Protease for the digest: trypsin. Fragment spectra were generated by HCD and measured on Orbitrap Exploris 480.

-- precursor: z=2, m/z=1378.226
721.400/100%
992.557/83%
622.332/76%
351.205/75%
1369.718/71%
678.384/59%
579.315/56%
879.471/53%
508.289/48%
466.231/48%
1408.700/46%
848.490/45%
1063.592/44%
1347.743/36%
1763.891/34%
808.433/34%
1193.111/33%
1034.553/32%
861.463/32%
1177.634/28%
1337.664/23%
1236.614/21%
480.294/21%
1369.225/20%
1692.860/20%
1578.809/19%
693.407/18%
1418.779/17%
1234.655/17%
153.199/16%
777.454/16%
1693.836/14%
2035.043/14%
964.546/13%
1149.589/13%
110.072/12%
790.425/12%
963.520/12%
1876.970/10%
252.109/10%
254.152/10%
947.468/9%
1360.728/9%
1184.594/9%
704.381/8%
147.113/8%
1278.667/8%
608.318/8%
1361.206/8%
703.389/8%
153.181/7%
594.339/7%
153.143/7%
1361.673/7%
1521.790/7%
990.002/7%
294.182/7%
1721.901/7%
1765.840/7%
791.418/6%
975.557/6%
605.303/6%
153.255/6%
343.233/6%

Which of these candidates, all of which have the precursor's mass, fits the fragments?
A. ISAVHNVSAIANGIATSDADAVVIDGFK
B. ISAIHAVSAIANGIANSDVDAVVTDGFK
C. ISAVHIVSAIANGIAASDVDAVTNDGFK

A, namely ISAVHNVSAIANGIATSDADAVVIDGFK.

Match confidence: 0.99
Peak annotations: 147.113 y1 +K, 294.182 y2 +F, 351.205 y3 +G, 466.231 y4 +D, 579.315 y5 +I, 678.384 y6 +V, 777.454 y7 +V, 848.490 y8 +A, 963.520 y9 +D, 1034.553 y10 +A, 1149.589 y11 +D, 1236.614 y12 +S, 1337.664 y13 +T, 1408.700 y14 +A, 1521.790 y15 +I, 1578.809 y16 +G, 1692.860 y17 +N, 1763.891 y18 +A, 1876.970 y19 +I, 2035.043 y21 +SA, 1193.111 y24^2 +HNV, 508.289 b5, 622.332 b6 +N, 721.400 b7 +V, 808.433 b8 +S, 879.471 b9 +A, 992.557 b10 +I, 1063.592 b11 +A, 1177.634 b12 +N, 1234.655 b13 +G, 1347.743 b14 +I, 1418.779 b15 +A, 1721.901 b18 +TSD, 990.002 b21^2 +ADA, 1184.594 y24-NH3^2, 254.152 b3-H2O, 605.303 b6-NH3, 703.389 b7-H2O, 704.381 b7-NH3, 790.425 b8-H2O, 861.463 b9-H2O, 480.294 a5, 594.339 a6, 693.407 a7, 1369.225 precursor-H2O^2, 1369.718 precursor-NH3^2, 252.109 int HN, 110.072 imm H